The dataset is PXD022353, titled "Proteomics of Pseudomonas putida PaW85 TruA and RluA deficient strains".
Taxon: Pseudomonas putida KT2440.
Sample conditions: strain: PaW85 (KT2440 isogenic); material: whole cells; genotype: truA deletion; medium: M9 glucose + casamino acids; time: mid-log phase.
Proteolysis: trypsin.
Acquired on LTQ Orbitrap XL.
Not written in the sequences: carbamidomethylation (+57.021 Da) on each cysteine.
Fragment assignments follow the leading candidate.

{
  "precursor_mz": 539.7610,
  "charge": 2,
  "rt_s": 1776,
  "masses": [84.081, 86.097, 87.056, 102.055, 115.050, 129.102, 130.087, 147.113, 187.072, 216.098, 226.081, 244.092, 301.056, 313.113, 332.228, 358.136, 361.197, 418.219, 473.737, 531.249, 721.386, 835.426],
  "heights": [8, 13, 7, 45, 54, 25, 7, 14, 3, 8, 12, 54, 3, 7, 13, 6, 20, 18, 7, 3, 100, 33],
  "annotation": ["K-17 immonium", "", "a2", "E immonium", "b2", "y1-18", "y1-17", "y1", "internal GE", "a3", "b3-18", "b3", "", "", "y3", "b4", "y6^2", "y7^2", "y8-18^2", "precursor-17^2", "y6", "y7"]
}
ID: GGENPYEGKK, 99%
Theoretical neutral mass: 1077.5091 Da
Mass error: -1.5 ppm
Bond coverage: 5 of 9
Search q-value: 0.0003
Species: Pseudomonas putida
Observed mass: 1077.507 Da